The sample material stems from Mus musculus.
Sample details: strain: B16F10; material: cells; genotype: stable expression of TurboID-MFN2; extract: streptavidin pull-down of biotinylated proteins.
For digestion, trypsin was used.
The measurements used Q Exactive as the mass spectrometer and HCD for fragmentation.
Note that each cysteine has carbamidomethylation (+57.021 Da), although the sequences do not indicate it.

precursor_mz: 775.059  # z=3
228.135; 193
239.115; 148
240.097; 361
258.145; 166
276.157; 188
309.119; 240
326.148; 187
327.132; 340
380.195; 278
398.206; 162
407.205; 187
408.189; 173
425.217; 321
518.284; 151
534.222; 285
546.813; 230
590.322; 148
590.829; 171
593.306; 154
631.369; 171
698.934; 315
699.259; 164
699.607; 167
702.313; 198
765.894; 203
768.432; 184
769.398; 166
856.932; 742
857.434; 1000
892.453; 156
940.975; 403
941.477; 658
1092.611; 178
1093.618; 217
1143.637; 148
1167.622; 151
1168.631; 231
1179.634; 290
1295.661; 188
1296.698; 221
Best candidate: QQSVPAPSSFDSPVQHLLEEK
How sure: 90%
Calculated monoisotopic mass: 2322.1492 Da
Backbone bonds with an ion: 9 of 20
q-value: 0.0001
Protein match: Ankyrin repeat domain-containing protein 11 (Ankrd11, E9Q4F7)
Residues: 1797-1817
Organism: Mus musculus
Stretches of unproven order: Q1-V4, P7-D11, P13-Q15, L18-E19, E20-K21
Ions assigned: 857.434 [y15++ 13C], 856.932 [y15++], 941.477 [y17++ 13C], 940.975 [y17++], 240.097 [b2-NH3+], 327.132 [b3-NH3+], 425.217 [b4-H2O+], 1179.634 [y10+], 534.222 [int. PSSFD], 546.813 [y9++], 1093.618 [y9+ 13C], 228.135 [int. VQ], 276.157 [y2+], 326.148 [b3-H2O+], 768.432 [y6+], 1092.611 [y9+], 590.829 [y10++ 13C], 631.369 [y5+], 258.145 [y2-H2O+], 892.453 [y16++], 593.306 [b6-H2O+], 518.284 [y4+], 239.115 [b2-H2O+], 590.322 [y10++]